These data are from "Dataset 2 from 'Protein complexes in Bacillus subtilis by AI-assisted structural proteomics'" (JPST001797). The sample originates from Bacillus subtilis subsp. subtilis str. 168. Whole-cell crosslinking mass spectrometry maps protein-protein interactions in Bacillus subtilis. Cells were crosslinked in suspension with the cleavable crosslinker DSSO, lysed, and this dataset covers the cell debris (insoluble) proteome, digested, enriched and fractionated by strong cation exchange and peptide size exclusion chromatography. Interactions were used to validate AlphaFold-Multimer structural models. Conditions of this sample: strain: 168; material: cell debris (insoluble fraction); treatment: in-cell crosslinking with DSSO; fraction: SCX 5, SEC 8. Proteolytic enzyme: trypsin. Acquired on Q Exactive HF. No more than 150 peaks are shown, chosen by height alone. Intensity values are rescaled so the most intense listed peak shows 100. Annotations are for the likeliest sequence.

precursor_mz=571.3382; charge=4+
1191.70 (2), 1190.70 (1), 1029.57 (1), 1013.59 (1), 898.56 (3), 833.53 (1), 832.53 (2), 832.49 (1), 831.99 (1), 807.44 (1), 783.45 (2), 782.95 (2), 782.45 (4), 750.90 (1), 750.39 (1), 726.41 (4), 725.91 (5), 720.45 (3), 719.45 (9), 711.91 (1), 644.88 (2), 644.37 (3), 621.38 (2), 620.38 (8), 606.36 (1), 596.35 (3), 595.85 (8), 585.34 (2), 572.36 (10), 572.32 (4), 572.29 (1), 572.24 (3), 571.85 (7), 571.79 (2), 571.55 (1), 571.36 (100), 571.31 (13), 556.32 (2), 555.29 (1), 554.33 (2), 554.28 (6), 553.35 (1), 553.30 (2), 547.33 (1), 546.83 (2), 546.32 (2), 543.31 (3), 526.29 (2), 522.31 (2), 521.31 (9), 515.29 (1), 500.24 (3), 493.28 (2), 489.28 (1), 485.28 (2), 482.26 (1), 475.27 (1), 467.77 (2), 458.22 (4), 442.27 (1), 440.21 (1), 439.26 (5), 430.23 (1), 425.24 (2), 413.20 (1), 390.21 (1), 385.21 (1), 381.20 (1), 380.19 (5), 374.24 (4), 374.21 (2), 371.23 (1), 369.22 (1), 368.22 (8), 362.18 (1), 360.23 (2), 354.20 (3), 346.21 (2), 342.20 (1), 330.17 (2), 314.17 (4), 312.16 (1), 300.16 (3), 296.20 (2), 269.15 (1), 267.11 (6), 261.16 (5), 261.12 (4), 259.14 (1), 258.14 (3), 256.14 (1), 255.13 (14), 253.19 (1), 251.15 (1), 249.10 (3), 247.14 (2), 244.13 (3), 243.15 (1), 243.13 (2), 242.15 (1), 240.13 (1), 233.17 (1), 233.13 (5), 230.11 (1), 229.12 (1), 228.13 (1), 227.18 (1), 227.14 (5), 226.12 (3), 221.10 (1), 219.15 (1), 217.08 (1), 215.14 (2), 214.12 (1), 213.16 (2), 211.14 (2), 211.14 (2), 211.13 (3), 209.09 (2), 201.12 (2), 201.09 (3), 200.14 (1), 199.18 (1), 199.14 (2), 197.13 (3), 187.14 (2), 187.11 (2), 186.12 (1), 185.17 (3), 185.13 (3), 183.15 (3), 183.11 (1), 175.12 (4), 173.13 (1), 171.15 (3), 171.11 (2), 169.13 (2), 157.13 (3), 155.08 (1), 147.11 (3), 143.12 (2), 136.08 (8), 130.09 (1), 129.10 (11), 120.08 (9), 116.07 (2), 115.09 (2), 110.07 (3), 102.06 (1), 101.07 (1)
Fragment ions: 147.11 is y1 +K | 261.16 is y2 +N | 374.24 is y3 +L | 521.31 is y4 +F | 620.38 is y5 +V | 719.45 is y6 +V | 360.23 is y6(2+) | 832.53 is y7 +I | 546.83 is y9(2+) +PY | 267.11 is b2 +EH | 380.19 is b3 +I | 493.28 is b4 +L | 247.14 is b4(2+) | 606.36 is b5 +L | 546.32 is b10(2+) | 1190.70 is b11 +V | 595.85 is b11(2+) | 644.37 is b12(2+) +P | 725.91 is b13(2+) +Y | 782.45 is b14(2+) +I | 831.99 is b15(2+) +V | 129.10 is y1-18 | 130.09 is y1-17 | 243.15 is y2-18 | 244.13 is y2-17 | 249.10 is b2-18 | 362.18 is b3-18 | 475.27 is b4-18 | 102.06 is a1 | 346.21 is internal VVF | 374.21 is internal PYI | 110.07 is immonium H | 120.08 is immonium F | 136.08 is immonium Y | 381.20 is b3 M+1 | 522.31 is y4 M+1 | 547.33 is y9(2+) M+1 | 596.35 is b11(2+) M+1 | 621.38 is y5 M+1 | 644.88 is b12(2+) M+1 | 720.45 is y6 M+1 | 726.41 is b13(2+) M+1 | 782.95 is b14(2+) M+1 | 783.45 is b14(2+) M+2 | 832.49 is b15(2+) M+1 | 833.53 is y7 M+1 | 1191.70 is b11 M+1
Assignment: EHILLSKNVGVPYIVVFLNK
P(correct): 0.99
Alternatives: none found
Molecular formula: C109H176N26O27
Mass error: +1.7 ppm
Backbone bonds with an ion: 14 of 19
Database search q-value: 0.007
Measured neutral mass: 2281.324 Da